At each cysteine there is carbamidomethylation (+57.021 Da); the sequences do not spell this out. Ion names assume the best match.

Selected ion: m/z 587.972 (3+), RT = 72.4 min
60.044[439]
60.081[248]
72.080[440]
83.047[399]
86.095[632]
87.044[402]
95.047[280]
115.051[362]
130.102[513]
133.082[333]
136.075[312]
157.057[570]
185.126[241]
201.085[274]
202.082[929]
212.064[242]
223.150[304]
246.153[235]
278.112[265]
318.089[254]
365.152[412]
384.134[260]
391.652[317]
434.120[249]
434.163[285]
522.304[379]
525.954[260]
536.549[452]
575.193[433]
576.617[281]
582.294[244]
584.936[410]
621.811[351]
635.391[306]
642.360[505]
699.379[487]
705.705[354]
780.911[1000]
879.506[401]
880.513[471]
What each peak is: {"y2 +AR": 246.153, "y4 +YL": 522.304, "y5 +L": 635.391, "y7 +PF": 879.506, "y10++ +FEK": 642.360, "y11++ +N": 699.379, "y12++ +Y": 780.911, "b2 +SN": 202.082, "b3 +Y": 365.152, "a1": 60.044, "precursor-NH3+++": 582.294, "internal LA": 185.126, "internal NY": 278.112, "Imm-L/I": 86.095, "Imm-Y": 136.075}
ID: SNYNFEKPFLYLAR (0.99)
Mods: none; Formula: C84H120N20O22; Intensity explained: 44%; Bonds covered: 7 of 13; Residues whose order the peaks leave open: S1-N2, F5-K7, P8-F9, Y11-L12, A13-R14

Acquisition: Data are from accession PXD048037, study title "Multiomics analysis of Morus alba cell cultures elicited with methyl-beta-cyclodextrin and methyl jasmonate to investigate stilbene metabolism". Species sampled: Morus alba. Morus alba cell suspension cultures were elicited with methyl-beta-cyclodextrin plus methyl jasmonate to study stilbene biosynthesis. Elicited and control cultures were sampled over a time course, and label-free proteomics was run at 24, 48 and 72 hours alongside RNA-seq used to reannotate the genome. The sample: material: suspension culture cells; extract: total protein, phenol extraction, tryptic digest; time: 72 h. The sample was digested using trypsin. Run on 6550 iFunnel Q-TOF LC/MS, fragmented with CID.